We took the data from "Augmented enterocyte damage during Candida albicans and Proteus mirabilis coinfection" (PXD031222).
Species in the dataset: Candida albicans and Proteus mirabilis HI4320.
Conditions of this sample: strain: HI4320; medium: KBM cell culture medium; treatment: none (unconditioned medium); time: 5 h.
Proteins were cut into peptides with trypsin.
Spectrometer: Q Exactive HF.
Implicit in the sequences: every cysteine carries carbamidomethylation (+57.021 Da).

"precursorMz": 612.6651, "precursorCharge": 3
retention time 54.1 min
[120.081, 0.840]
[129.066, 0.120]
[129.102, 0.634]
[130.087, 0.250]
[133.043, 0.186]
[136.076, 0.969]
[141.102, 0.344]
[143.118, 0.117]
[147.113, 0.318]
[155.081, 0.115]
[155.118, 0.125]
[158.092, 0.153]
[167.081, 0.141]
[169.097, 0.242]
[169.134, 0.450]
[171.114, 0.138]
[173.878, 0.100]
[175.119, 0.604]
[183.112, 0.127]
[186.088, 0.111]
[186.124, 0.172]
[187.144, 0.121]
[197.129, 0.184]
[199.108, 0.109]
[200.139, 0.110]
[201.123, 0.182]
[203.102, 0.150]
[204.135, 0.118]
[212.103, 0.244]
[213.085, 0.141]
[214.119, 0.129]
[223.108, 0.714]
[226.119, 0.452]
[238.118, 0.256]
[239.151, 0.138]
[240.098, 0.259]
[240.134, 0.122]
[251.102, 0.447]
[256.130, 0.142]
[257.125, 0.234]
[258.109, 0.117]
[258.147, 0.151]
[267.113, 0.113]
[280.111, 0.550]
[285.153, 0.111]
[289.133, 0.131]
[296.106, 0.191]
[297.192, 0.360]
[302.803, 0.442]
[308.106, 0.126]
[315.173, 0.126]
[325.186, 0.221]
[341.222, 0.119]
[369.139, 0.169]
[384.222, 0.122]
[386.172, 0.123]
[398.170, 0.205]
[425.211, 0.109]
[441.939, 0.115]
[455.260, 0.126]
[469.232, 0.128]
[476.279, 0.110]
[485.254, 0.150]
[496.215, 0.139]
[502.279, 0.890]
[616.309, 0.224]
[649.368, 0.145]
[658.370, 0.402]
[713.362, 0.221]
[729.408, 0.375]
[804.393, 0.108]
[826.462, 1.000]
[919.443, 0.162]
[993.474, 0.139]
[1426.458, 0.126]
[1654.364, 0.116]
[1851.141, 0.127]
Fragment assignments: 826.462 [y8] | 502.279 [y4] | 175.119 [y1] | 226.119 [internal-PAG] | 658.370 [y6] | 729.408 [y7] | 240.098 [b2-H2O] | 238.118 [internal-PGT-H2O] | 325.186 [internal-PAGV] | 369.139 [b3-NH3] | 158.092 [y1-NH3] | 485.254 [y4-NH3] | 256.130 [internal-PGT] | 496.215 [b4-H2O] | 289.133 [y2-NH3] | 384.222 [internal-KPGT] | 258.109 [b2]
Best candidate: QEQQKPGTLPAGVPVMR
Match probability: 0.90
Mods: none
Calculated monoisotopic mass: 1834.9724 Da
Precursor mass error: +0.6 ppm
Backbone bonds with an ion: 6 of 16
Protein: 2-hydroxyacid dehydrogenase (PMI1094, B4ETM6)
Observed mass: 1834.973 Da